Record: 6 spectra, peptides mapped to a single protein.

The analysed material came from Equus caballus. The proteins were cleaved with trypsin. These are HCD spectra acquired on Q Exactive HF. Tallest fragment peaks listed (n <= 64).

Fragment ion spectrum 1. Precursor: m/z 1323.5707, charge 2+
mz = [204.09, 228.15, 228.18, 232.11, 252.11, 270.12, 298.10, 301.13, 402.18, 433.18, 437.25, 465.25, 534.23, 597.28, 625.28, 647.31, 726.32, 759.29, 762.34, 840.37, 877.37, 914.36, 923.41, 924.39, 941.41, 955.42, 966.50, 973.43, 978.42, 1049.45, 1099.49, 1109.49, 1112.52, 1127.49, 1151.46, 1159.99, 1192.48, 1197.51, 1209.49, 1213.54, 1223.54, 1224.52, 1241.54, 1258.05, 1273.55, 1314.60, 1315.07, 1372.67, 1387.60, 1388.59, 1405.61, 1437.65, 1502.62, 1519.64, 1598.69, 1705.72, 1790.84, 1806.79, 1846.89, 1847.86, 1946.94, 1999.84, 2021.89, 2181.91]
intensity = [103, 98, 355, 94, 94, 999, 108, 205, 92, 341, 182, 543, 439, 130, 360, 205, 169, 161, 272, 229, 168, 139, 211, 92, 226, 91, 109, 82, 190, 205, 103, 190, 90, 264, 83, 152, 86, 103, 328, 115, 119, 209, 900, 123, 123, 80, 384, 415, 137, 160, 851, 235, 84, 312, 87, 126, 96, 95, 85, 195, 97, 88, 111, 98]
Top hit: DVLHC(+57.02)TNTWNPVC(+57.02)ATDDITYHN (very high, 99%)
Peak identities:
270.12	y2
433.18	y3
534.23	y4
647.31	y5
762.34	y6
877.37	y7
978.42	y8
1049.45	y9
1209.49	y10
1405.61	y12
1519.64	y13
1705.72	y14
1806.79	y15
2021.89	y17
2181.91	y18
1159.99	y19²⁺
465.25	b4
625.28	b5
726.32	b6
840.37	b7
941.41	b8
1127.49	b9
1241.54	b10
1437.65	b12
1999.84	b17
252.11	y2-H2O
1192.48	y10-NH3
1387.60	y12-H2O
1388.59	y12-NH3
1502.62	y13-NH3
1151.46	y19-NH3²⁺
923.41	b8-H2O
924.39	b8-NH3
1109.49	b9-H2O
1223.54	b10-H2O
1224.52	b10-NH3
437.25	a4
597.28	a5
1213.54	a10
1315.07	precursor-NH3²⁺
298.10	int. HC(+57.02)
301.13	int. WN
402.18	int. NTW

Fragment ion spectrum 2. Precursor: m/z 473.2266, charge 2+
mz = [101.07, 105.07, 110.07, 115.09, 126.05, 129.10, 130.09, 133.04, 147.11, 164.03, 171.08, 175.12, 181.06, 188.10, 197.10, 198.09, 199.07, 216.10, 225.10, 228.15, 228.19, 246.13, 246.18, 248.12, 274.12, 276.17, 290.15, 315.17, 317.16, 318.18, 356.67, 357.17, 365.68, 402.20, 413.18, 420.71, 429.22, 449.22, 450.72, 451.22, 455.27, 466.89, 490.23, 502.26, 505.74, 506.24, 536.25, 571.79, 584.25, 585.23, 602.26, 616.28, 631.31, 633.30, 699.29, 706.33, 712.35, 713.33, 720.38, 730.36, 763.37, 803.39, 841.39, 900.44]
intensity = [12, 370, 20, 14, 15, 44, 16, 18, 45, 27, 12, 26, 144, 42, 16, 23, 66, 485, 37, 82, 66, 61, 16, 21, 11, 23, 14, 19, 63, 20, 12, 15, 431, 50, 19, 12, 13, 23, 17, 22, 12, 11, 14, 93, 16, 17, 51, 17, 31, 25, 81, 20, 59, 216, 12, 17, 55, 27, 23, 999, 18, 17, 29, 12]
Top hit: SQPPSMGNK (very high, 99%)
Peak identities:
147.11	y1
318.18	y3
449.22	y4
536.25	y5
633.30	y6
317.16	y6²⁺
730.36	y7
365.68	y7²⁺
216.10	b2
129.10	y1-H2O
130.09	y1-NH3
616.28	y6-NH3
712.35	y7-H2O
713.33	y7-NH3
356.67	y7-H2O²⁺
357.17	y7-NH3²⁺
841.39	y8-NH3
420.71	y8-H2O²⁺
198.09	b2-H2O
199.07	b2-NH3
188.10	a2
413.18	int. PPSM
584.25	int. PPSMGN
101.07	immonium Q

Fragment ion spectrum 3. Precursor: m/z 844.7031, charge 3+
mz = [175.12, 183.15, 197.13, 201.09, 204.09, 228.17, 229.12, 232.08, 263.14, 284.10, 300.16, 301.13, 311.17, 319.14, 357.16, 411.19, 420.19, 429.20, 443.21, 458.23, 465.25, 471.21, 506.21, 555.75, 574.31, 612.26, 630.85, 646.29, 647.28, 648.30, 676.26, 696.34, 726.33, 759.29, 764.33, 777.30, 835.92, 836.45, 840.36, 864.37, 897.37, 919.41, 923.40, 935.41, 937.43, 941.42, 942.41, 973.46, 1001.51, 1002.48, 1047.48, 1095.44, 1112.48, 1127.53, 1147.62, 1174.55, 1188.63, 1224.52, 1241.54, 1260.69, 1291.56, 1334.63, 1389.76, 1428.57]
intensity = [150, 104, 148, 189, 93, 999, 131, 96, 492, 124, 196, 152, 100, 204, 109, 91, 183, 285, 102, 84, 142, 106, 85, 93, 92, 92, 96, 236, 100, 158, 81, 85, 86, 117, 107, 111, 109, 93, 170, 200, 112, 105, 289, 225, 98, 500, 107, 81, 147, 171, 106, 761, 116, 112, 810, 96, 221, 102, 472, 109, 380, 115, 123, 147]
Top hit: DVLHC(+57.02)TNTWNPVC(+57.02)ATDDITYH (very high, 99%)
Peak identities:
319.14	y2
420.19	y3
648.30	y5
864.37	y7
935.41	y8
1095.44	y9
1291.56	y11
646.29	y11²⁺
465.25	b4
726.33	b6
840.36	b7
941.42	b8
471.21	b8²⁺
1241.54	b10
301.13	y2-H2O
923.40	b8-H2O
1224.52	b10-NH3
612.26	b10-H2O²⁺
311.17	int. NPV
357.16	int. PVC(+57.02)

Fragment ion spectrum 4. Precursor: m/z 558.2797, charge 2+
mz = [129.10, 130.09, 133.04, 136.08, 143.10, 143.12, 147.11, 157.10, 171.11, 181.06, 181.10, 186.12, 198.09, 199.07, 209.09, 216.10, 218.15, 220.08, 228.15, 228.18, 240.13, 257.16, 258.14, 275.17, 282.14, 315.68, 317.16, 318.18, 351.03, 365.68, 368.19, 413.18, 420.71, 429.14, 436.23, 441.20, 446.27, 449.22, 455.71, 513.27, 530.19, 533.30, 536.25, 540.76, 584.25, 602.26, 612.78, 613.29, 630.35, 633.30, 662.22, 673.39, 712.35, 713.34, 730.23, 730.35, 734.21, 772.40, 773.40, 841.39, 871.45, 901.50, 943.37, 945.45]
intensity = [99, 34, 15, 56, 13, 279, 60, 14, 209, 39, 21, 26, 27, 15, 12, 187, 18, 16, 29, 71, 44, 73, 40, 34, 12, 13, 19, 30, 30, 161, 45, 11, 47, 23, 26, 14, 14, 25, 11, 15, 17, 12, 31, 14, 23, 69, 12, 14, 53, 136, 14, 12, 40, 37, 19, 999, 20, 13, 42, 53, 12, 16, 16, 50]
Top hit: GLSQPPSMGNK (very high, 99%)
Peak identities:
147.11	y1
318.18	y3
449.22	y4
536.25	y5
633.30	y6
317.16	y6²⁺
730.35	y7
365.68	y7²⁺
945.45	y9
171.11	b2
258.14	b3
129.10	y1-H2O
130.09	y1-NH3
712.35	y7-H2O
713.34	y7-NH3
841.39	y8-NH3
420.71	y8-H2O²⁺
240.13	b3-H2O
368.19	b4-H2O
143.12	a2
198.09	int. SQ-H2O
216.10	int. SQ
282.14	int. PPS
413.18	int. PPSM
584.25	int. PPSMGN

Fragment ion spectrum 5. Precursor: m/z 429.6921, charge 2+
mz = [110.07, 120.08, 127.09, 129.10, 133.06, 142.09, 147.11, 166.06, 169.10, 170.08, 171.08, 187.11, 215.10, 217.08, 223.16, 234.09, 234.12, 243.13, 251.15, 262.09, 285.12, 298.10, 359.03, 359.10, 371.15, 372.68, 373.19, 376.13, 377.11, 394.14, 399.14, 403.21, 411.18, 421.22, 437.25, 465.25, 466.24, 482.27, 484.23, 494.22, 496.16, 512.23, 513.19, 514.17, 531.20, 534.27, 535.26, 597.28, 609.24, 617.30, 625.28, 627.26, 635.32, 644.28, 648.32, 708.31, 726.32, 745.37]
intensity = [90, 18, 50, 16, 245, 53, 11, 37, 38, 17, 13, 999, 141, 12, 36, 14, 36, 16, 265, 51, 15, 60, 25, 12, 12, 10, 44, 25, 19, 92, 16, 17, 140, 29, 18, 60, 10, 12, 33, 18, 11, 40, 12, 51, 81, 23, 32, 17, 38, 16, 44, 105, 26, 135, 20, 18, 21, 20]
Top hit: DVLHC(+57.02)TN (very high, 98%)
Peak identities:
133.06	y1
394.14	y3
531.20	y4
644.28	y5
215.10	b2
465.25	b4
625.28	b5
726.32	b6
217.08	y2-NH3
376.13	y3-H2O
377.11	y3-NH3
513.19	y4-H2O
514.17	y4-NH3
627.26	y5-NH3
708.31	b6-H2O
187.11	a2
437.25	a4
597.28	a5
223.16	int. LH-CO
234.09	int. C(+57.02)T-CO
251.15	int. LH
262.09	int. C(+57.02)T
298.10	int. HC(+57.02)
399.14	int. HC(+57.02)T
411.18	int. LHC(+57.02)
512.23	int. LHC(+57.02)T
110.07	immonium H

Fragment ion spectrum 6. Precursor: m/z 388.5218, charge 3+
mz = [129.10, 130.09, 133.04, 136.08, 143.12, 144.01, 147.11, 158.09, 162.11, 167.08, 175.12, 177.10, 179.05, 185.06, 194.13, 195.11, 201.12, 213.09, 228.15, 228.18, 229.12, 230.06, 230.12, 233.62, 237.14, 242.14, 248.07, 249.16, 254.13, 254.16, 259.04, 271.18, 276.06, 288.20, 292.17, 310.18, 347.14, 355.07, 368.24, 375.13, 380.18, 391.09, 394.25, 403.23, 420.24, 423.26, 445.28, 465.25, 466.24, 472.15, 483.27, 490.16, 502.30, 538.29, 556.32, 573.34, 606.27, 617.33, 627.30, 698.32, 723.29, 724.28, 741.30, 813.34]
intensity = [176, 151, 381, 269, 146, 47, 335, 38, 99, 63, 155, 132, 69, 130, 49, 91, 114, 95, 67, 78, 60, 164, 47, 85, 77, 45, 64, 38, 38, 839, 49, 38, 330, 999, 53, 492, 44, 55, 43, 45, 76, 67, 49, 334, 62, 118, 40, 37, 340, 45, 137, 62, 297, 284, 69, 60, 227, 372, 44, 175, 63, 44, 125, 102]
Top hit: RPPN(+0.98)C(+57.02)DIYK (very high, 99%)
Peak identities:
147.11	y1
310.18	y2
423.26	y3
538.29	y4
698.32	y5
813.34	y6
254.16	b2
466.24	b4
233.62	b4²⁺
741.30	b6
129.10	y1-H2O
130.09	y1-NH3
292.17	y2-H2O
237.14	b2-NH3
723.29	b6-H2O
391.09	int. N(+0.98)C(+57.02)D
133.04	immonium C(cam)
136.08	immonium Y

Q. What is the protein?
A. Kazal-like domain-containing protein (LOC106781590, A0A3Q2I1A3).

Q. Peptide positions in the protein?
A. GLSQPPSMGNK (104-114), SQPPSMGNK (106-114), RPPNCDIYK (115-123), DVLHCTN (124-130), DVLHCTNTWNPVCATDDITYH (124-144), DVLHCTNTWNPVCATDDITYHN (124-145).

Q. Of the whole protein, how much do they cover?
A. Residue count: 42 covered of 169 total (25%).